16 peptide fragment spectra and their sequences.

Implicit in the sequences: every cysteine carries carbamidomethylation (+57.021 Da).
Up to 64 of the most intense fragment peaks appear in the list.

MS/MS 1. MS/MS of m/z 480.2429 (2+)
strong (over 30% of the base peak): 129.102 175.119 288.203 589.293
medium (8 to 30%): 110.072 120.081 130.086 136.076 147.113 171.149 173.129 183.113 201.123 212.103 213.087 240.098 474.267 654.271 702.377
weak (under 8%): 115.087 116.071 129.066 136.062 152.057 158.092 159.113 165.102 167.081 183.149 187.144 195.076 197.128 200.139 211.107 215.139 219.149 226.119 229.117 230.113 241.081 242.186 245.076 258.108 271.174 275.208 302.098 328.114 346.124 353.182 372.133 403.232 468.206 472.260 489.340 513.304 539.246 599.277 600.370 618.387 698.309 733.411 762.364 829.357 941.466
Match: QEIDADLR (high)
Precursor mass error: -0.8 ppm
Explained intensity: 49%
Precursor neutral mass: 958.471 Da
Explained peaks: 158.092 y1-NH3 | 175.119 y1 | 201.123 internal ID-CO | 229.117 internal ID | 230.113 a2 | 240.098 b2-H2O | 241.081 b2-NH3 | 258.108 b2 | 271.174 y2-NH3 | 288.203 y2 | 302.098 internal DAD | 353.182 b3-H2O | 403.232 y3 | 468.206 b4-H2O | 474.267 y4 | 539.246 b5-H2O | 589.293 y5 | 654.271 b6-H2O | 702.377 y6

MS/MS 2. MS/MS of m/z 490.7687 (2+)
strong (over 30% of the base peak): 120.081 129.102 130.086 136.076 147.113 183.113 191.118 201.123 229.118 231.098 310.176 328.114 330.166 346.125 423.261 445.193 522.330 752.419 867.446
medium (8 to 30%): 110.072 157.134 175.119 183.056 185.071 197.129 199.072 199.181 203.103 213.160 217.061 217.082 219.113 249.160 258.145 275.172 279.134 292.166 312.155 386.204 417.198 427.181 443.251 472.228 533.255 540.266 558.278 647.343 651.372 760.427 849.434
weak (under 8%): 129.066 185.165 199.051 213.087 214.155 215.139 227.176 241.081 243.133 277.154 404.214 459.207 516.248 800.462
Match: IDTEVLYK (high)
Precursor mass error: +0.2 ppm
Explained intensity: 66%
Precursor neutral mass: 979.523 Da
Explained peaks: 129.102 y1-H2O | 130.086 y1-NH3 | 136.076 imm. Y | 147.113 y1 | 185.165 internal VL-CO | 199.072 internal DT-H2O | 201.123 a2 | 203.103 internal TE-CO | 213.087 internal TE-H2O | 213.160 internal VL | 217.082 internal DT | 229.118 b2 | 231.098 internal TE | 249.160 internal LY-CO | 277.154 internal LY | 292.166 y2-H2O | 310.176 y2 | 312.155 b3-H2O | 328.114 internal DTE-H2O | 330.166 b3 | 346.125 internal DTE | 423.261 y3 | 443.251 internal TEVL | 445.193 internal DTEV | 459.207 b4 | 522.330 y4 | 540.266 b5-H2O | 558.278 b5 | 651.372 y5 | 752.419 y6 | 849.434 y7-H2O | 867.446 y7

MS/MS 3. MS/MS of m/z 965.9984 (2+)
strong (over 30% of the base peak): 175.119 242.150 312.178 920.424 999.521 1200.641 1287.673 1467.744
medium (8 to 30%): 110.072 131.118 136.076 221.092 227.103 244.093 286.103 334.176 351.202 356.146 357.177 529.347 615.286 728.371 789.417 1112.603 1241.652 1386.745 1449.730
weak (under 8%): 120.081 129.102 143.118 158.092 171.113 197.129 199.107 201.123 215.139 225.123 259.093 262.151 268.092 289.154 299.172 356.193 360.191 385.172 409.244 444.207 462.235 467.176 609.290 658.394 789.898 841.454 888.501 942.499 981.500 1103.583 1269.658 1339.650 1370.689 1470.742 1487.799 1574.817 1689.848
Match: LQDSTVSPSQVMELQLR (fairly high); else IQDSTVSPSQVMELQLR (very low)
Precursor mass error: -0.4 ppm
Explained intensity: 36%
Precursor neutral mass: 1929.982 Da
Explained peaks, taking the likeliest candidate: 158.092 y1-NH3 | 175.119 y1 | 225.123 b2-NH3 | 242.150 b2 | 357.177 b3 | 444.207 b4 | 529.347 y4 | 658.394 y5 | 789.417 y6 | 888.501 y7 | 999.521 y8-NH3 | 1103.583 y9 | 1200.641 y10 | 1269.658 y11-H2O | 1287.673 y11 | 1386.745 y12 | 1470.742 y13-NH3 | 1487.799 y13 | 1574.817 y14 | 1689.848 y15

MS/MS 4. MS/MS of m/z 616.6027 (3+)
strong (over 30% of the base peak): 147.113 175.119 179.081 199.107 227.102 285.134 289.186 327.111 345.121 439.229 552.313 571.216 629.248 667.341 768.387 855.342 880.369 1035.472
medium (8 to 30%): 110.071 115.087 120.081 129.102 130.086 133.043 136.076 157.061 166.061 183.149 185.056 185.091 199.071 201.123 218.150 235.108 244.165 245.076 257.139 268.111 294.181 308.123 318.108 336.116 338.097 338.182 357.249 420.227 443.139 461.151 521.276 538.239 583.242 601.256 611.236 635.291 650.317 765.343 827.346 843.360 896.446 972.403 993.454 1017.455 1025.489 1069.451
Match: FHPSCPEIDDETMAAK (high)
Precursor mass error: -0.2 ppm
Explained intensity: 45%
Precursor neutral mass: 1846.786 Da
Explained peaks: 110.071 imm. H | 120.081 imm. F | 129.102 y1-H2O | 130.086 y1-NH3 | 133.043 imm. C(cam) | 147.113 y1 | 201.123 y2-NH3 | 218.150 y2 | 257.139 a2 | 285.134 b2 | 289.186 y3 | 327.111 internal PSC-H2O | 345.121 internal PSC | 420.227 y4 | 461.151 internal DDET | 521.276 y5 | 571.216 internal PSCPE | 601.256 a5 | 611.236 b5-H2O | 629.248 b5 | 650.317 y6 | 765.343 y7 | 827.346 a7 | 855.342 b7 | 880.369 y8 | 993.454 y9

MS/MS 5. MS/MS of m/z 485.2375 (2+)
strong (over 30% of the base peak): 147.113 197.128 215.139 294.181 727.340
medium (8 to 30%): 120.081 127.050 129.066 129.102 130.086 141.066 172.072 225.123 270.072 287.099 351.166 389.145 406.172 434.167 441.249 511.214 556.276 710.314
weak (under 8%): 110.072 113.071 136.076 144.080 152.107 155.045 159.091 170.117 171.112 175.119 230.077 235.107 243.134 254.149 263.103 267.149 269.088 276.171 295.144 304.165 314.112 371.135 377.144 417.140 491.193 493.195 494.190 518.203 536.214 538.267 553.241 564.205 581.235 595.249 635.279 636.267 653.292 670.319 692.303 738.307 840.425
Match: ELGNDFFK (high)
Precursor mass error: +0.1 ppm
Explained intensity: 64%
Precursor neutral mass: 968.460 Da
Explained peaks: 120.081 imm. F | 129.102 y1-H2O | 130.086 y1-NH3 | 147.113 y1 | 171.112 internal LG | 172.072 internal GN | 215.139 a2 | 225.123 b2-H2O | 230.077 internal ND | 235.107 internal DF-CO | 243.134 b2 | 263.103 internal DF | 267.149 internal FF-CO | 276.171 y2-H2O | 287.099 internal GND | 294.181 y2 | 295.144 internal FF | 377.144 internal NDF | 434.167 internal GNDF | 441.249 y3 | 511.214 b5-H2O | 538.267 y4-H2O | 556.276 y4 | 653.292 y5-NH3 | 670.319 y5 | 710.314 y6-NH3 | 727.340 y6 | 840.425 y7

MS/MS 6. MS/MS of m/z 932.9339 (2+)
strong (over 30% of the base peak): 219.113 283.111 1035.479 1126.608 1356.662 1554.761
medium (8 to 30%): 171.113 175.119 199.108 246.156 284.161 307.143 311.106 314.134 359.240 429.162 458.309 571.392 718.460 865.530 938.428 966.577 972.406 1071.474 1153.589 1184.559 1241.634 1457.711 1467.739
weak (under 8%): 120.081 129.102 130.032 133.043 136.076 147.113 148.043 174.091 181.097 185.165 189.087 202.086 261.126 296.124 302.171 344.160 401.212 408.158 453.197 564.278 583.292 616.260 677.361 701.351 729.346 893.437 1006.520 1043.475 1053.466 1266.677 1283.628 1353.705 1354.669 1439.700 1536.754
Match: M[Oxidation]YPTDDCTFFLVLAR (high)
Precursor mass error: -0.2 ppm
Explained intensity: 65%
Precursor neutral mass: 1863.853 Da
Explained peaks: 120.081 imm. F | 133.043 imm. C(cam) | 136.076 imm. Y | 171.113 internal PT-CO | 175.119 y1 | 181.097 internal PT-H2O | 199.108 internal PT | 246.156 y2 | 283.111 a2 | 296.124 internal PTD-H2O | 311.106 b2 | 314.134 internal PTD | 344.160 b3-CH4SO | 359.240 y3 | 408.158 b3 | 429.162 internal PTDD | 458.309 y4 | 571.392 y5 | 718.460 y6 | 865.530 y7 | 966.577 y8 | 1126.608 y9 | 1241.634 y10 | 1356.662 y11 | 1439.700 y12-H2O | 1457.711 y12 | 1536.754 y13-H2O | 1554.761 y13

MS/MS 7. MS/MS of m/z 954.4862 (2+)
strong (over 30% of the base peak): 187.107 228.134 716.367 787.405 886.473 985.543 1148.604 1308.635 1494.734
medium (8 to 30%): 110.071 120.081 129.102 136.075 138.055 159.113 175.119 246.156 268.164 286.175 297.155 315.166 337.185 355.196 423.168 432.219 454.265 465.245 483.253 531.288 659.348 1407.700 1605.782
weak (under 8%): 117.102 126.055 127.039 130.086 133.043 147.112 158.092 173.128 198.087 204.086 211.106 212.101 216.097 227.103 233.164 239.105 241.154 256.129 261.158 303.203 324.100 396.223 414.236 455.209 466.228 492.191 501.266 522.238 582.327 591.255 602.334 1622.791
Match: SVVQSVCYVVAGGAVGEAR (high)
Precursor mass error: +0.4 ppm
Explained intensity: 79%
Precursor neutral mass: 1906.958 Da
Explained peaks: 133.043 imm. C(cam) | 136.075 imm. Y | 158.092 y1-NH3 | 159.113 a2 | 175.119 y1 | 187.107 b2 | 198.087 internal QS-H2O | 216.097 internal QS | 228.134 internal VQ | 246.156 y2 | 268.164 b3-H2O | 286.175 b3 | 297.155 internal VQS-H2O | 315.166 internal VQS | 324.100 internal CY | 396.223 b4-H2O | 414.236 b4 | 423.168 internal VCY | 432.219 y4 | 483.253 b5-H2O | 501.266 b5 | 522.238 internal VCYV | 531.288 y5 | 582.327 b6-H2O | 659.348 y7 | 716.367 y8 | 787.405 y9 | 886.473 y10 | 985.543 y11 | 1148.604 y12 | 1308.635 y13 | 1407.700 y14 | 1494.734 y15 | 1622.791 y16

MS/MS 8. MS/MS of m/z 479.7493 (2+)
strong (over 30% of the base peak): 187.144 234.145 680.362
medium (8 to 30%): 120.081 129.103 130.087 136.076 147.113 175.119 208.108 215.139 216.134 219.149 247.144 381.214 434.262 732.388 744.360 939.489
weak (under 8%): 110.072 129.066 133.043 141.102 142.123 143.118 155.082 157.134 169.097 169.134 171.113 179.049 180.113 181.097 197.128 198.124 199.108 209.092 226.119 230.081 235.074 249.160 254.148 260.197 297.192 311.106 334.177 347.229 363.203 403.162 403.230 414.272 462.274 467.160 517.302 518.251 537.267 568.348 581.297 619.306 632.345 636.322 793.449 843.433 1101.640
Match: TLYM[Oxidation]SSIK (high)
Precursor mass error: -0.1 ppm
Explained intensity: 49%
Precursor neutral mass: 957.484 Da
Explained peaks: 129.103 y1-H2O | 130.087 y1-NH3 | 136.076 imm. Y | 147.113 y1 | 187.144 a2 | 197.128 b2-H2O | 215.139 b2 | 260.197 y2 | 347.229 y3 | 434.262 y4 | 517.302 y5-CH4SO | 581.297 y5 | 680.362 y6-CH4SO | 744.360 y6 | 793.449 y7-CH4SO

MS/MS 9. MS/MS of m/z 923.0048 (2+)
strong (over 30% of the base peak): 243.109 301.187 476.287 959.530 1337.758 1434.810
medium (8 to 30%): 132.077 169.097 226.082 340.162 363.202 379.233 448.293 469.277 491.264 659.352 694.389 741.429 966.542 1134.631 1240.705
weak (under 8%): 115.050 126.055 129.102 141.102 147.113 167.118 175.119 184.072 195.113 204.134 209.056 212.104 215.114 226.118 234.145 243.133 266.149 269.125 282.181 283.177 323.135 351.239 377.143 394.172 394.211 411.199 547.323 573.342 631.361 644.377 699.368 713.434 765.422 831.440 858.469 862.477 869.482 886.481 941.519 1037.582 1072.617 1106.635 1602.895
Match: NQPAPPPALPPAPQPAPGK (high)
Precursor mass error: +0.3 ppm
Explained intensity: 80%
Precursor neutral mass: 1843.995 Da
Explained peaks: 129.102 y1-H2O | 141.102 internal PA-CO | 147.113 y1 | 167.118 internal PP-CO | 169.097 internal PA | 195.113 internal PP | 204.134 y2 | 215.114 a2 | 226.082 b2-NH3 | 226.118 internal QP | 243.109 b2 | 266.149 internal PAP | 282.181 internal PAL | 283.177 y3-H2O | 301.187 y3 | 323.135 b3-NH3 | 340.162 b3 | 363.202 internal PAPP | 379.233 internal PPAL | 394.172 b4-NH3 | 394.211 internal QPAP | 411.199 b4 | 469.277 y5 | 476.287 internal PPPAL | 491.264 internal PPAPQ | 547.323 internal PALPPA | 573.342 internal PPPALP | 694.389 y7 | 765.422 y8 | 862.477 y9 | 886.481 b9 | 959.530 y10 | 1072.617 y11 | 1240.705 y13 | 1337.758 y14 | 1434.810 y15 | 1602.895 y17

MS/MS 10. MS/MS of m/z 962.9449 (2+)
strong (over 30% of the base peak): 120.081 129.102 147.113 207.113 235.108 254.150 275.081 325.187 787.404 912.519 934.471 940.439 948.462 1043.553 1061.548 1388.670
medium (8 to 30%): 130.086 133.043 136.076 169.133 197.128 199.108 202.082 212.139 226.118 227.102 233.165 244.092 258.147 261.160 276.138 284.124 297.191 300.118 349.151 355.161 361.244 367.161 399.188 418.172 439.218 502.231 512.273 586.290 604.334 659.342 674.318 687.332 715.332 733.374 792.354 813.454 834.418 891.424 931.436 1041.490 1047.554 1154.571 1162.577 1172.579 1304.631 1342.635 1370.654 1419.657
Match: AYNSFGMLTPQEFYEK (high)
Precursor mass error: +2.0 ppm
Explained intensity: 34%
Precursor neutral mass: 1923.875 Da
Explained peaks: 120.081 imm. F | 129.102 y1-H2O | 130.086 y1-NH3 | 136.076 imm. Y | 147.113 y1 | 207.113 a2 | 235.108 b2 | 258.147 y2-H2O | 349.151 b3 | 355.161 internal PQE | 418.172 b4-H2O | 439.218 y3 | 502.231 internal PQEF | 586.290 y4 | 715.332 y5 | 940.439 y7 | 1041.490 y8 | 1154.571 y9 | 1342.635 y11

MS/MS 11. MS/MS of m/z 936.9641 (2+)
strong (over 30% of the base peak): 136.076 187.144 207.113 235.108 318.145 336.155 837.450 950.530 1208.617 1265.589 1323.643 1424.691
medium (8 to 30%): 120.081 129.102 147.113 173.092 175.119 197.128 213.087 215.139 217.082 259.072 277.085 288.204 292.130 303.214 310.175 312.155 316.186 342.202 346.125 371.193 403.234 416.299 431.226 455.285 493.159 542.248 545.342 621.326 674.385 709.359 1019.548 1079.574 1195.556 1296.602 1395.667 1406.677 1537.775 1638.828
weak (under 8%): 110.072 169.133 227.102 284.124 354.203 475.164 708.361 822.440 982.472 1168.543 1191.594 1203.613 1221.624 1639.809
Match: YATLTDEEIYEELRK (high)
Precursor mass error: -0.9 ppm
Explained intensity: 71%
Species: Spodoptera frugiperda
Precursor neutral mass: 1871.914 Da
Explained peaks: 129.102 y1-H2O | 136.076 imm. Y | 147.113 y1 | 173.092 internal AT | 187.144 internal TL-CO | 197.128 internal TL-H2O | 207.113 a2 | 215.139 internal TL | 217.082 internal TD | 235.108 b2 | 303.214 y2 | 316.186 internal TLT | 318.145 b3-H2O | 336.155 b3 | 346.125 internal TDE | 416.299 y3 | 431.226 b4-H2O | 475.164 internal TDEE | 545.342 y4 | 674.385 y5 | 837.450 y6 | 950.530 y7 | 1079.574 y8 | 1191.594 y9-NH3 | 1208.617 y9 | 1323.643 y10 | 1406.677 y11-H2O | 1424.691 y11 | 1537.775 y12 | 1638.828 y13

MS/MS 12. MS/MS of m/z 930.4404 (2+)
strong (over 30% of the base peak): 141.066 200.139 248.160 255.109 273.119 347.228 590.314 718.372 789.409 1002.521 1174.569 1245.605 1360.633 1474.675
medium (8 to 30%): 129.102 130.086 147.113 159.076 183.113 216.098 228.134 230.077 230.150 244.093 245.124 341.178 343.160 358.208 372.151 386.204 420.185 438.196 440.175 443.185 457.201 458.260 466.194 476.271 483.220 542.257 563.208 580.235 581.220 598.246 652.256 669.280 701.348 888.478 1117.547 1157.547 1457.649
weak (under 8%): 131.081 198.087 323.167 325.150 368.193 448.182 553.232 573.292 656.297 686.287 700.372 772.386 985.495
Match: GTNLNDAGDNVAQNEVTK (high)
Precursor mass error: +0.3 ppm
Explained intensity: 87%
Precursor neutral mass: 1858.866 Da
Explained peaks: 129.102 y1-H2O | 130.086 y1-NH3 | 131.081 a2 | 141.066 b2-H2O | 147.113 y1 | 159.076 b2 | 198.087 internal TN-H2O | 200.139 internal NL-CO | 216.098 internal TN | 228.134 internal NL | 230.077 internal ND | 230.150 y2-H2O | 244.093 internal NE | 245.124 a3 | 248.160 y2 | 255.109 b3-H2O | 273.119 b3 | 343.160 internal LND | 347.228 y3 | 358.208 a4 | 368.193 b4-H2O | 372.151 internal QNE | 386.204 b4 | 443.185 internal AQNE | 457.201 internal NLND | 458.260 y4-H2O | 476.271 y4 | 483.220 b5-NH3 | 573.292 y5-NH3 | 590.314 y5 | 598.246 b6-NH3 | 669.280 b7-NH3 | 701.348 y6-NH3 | 718.372 y6 | 772.386 y7-NH3 | 789.409 y7 | 888.478 y8 | 985.495 y9-NH3 | 1002.521 y9 | 1117.547 y10 | 1157.547 y11-NH3 | 1174.569 y11 | 1245.605 y12 | 1360.633 y13 | 1457.649 y14-NH3 | 1474.675 y14

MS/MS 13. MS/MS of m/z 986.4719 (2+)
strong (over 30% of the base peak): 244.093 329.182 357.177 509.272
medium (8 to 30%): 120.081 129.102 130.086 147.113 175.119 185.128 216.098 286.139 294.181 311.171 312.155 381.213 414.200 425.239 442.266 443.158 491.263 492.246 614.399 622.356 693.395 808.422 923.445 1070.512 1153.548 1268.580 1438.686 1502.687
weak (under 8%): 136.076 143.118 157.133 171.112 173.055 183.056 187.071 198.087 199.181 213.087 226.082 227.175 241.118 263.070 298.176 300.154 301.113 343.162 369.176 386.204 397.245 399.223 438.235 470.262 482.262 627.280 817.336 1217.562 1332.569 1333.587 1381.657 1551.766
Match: GDALLGLDM[Oxidation]FDDAIQSFK (fairly high); else GDALLGLDMYDDAIQSFK (very low)
Precursor mass error: -0.2 ppm
Explained intensity: 78%
Precursor neutral mass: 1970.929 Da
Explained peaks, taking the likeliest candidate: 120.081 imm. F | 129.102 y1-H2O | 130.086 y1-NH3 | 143.118 internal LG-CO | 147.113 y1 | 157.133 internal AL-CO | 171.112 internal LG | 173.055 b2 | 185.128 internal AL | 187.071 internal DA | 199.181 internal LL-CO | 216.098 a3 | 226.082 b3-H2O | 227.175 internal LL | 244.093 b3 | 263.070 internal DM[Oxidation] | 286.139 internal GLD | 294.181 y2 | 300.154 internal DAL | 329.182 a4 | 357.177 b4 | 381.213 y3 | 399.223 internal LGLD | 442.266 a5 | 470.262 b5 | 491.263 y4-H2O | 492.246 y4-NH3 | 509.272 y4 | 622.356 y5 | 693.395 y6 | 808.422 y7 | 923.445 y8 | 1070.512 y9 | 1153.548 y10-CH4SO | 1217.562 y10 | 1268.580 y11-CH4SO | 1332.569 y11 | 1381.657 y12-CH4SO | 1438.686 y13-CH4SO | 1502.687 y13 | 1551.766 y14-CH4SO

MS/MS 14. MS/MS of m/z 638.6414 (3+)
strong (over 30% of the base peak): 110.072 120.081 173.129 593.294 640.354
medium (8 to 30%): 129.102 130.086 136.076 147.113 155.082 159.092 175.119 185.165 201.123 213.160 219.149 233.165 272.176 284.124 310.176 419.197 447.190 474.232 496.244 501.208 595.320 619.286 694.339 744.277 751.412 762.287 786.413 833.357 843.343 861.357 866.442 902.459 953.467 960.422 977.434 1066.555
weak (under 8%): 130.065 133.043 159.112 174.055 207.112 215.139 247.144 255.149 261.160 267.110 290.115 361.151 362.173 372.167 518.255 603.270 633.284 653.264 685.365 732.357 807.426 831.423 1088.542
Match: AYHECTVVFLTPGEYK (high)
Precursor mass error: -0.3 ppm
Explained intensity: 47%
Precursor neutral mass: 1912.902 Da
Explained peaks: 110.072 imm. H | 120.081 imm. F | 129.102 y1-H2O | 130.086 y1-NH3 | 133.043 imm. C(cam) | 136.076 imm. Y | 147.113 y1 | 207.112 a2 | 284.124 internal PGE | 310.176 y2 | 361.151 internal CTV | 372.167 b3 | 447.190 internal PGEY | 496.244 y4 | 501.208 b4 | 593.294 y5 | 694.339 y6 | 744.277 b6-H2O | 762.287 b6 | 807.426 y7 | 833.357 a7 | 843.343 b7-H2O | 861.357 b7 | 960.422 b8

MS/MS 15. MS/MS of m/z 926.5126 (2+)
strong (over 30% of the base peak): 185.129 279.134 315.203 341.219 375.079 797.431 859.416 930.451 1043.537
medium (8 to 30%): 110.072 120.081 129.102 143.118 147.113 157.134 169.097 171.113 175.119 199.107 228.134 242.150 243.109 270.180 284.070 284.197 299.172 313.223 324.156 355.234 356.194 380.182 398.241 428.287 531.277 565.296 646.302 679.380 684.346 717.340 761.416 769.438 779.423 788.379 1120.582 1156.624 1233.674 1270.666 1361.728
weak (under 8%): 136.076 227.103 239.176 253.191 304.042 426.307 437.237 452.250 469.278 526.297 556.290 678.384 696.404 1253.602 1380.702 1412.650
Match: IAVGLQNLLAAAADSEPAK (high)
Precursor mass error: +0.3 ppm
Explained intensity: 56%
Precursor neutral mass: 1851.011 Da
Explained peaks: 129.102 y1-H2O | 143.118 internal AV-CO | 147.113 y1 | 157.134 a2 | 169.097 internal PA | 171.113 internal AV | 185.129 b2 | 199.107 internal EP-CO | 227.103 internal EP | 228.134 internal NL | 242.150 internal LQ | 243.109 internal QN | 270.180 internal VGL | 284.197 b3 | 299.172 internal GLQ | 313.223 a4 | 315.203 y3 | 341.219 b4 | 356.194 internal LQN | 398.241 internal VGLQ | 469.278 internal LQNL | 531.277 y5 | 646.302 y6 | 679.380 b7-NH3 | 696.404 b7 | 717.340 y7 | 788.379 y8 | 859.416 y9 | 930.451 y10 | 1043.537 y11 | 1156.624 y12 | 1270.666 y13 | 1380.702 y14-H2O

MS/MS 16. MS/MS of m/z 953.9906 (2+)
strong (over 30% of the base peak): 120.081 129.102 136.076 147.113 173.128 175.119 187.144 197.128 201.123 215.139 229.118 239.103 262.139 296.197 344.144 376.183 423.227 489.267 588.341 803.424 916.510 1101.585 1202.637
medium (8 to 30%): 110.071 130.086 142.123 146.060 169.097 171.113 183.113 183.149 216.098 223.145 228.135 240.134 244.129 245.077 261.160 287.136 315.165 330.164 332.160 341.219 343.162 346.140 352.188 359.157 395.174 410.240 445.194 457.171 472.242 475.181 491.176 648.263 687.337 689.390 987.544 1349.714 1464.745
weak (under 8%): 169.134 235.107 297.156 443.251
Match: LTVEDFTNAINTVINDK (high)
Precursor mass error: -0.9 ppm
Explained intensity: 76%
Precursor neutral mass: 1905.967 Da
Explained peaks: 120.081 imm. F | 129.102 y1-H2O | 130.086 y1-NH3 | 147.113 y1 | 173.128 internal TV-CO | 183.113 internal TV-H2O | 187.144 a2 | 197.128 b2-H2O | 201.123 internal TV | 215.139 b2 | 216.098 internal TN | 228.135 internal IN | 229.118 internal VE | 244.129 y2-H2O | 245.077 internal ED | 262.139 y2 | 287.136 internal TNA | 296.197 b3-H2O | 297.156 internal NTV-H2O | 315.165 internal NTV | 330.164 internal TVE | 343.162 internal IND | 344.144 internal VED | 359.157 y3-NH3 | 376.183 y3 | 443.251 b4 | 445.194 internal TVED | 472.242 y4-NH3 | 489.267 y4 | 588.341 y5 | 687.337 b6-H2O | 689.390 y6 | 803.424 y7 | 916.510 y8 | 987.544 y9 | 1101.585 y10 | 1202.637 y11 | 1349.714 y12 | 1464.745 y13

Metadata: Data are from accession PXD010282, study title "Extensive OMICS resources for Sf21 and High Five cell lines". The study covers Spodoptera frugiperda and Trichoplusia ni. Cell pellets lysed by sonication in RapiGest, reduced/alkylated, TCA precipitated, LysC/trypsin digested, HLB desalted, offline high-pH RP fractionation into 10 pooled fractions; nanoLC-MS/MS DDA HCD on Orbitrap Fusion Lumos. The digesting enzyme was trypsin. The software merged each recognised isotope cluster into one peak at charge 1.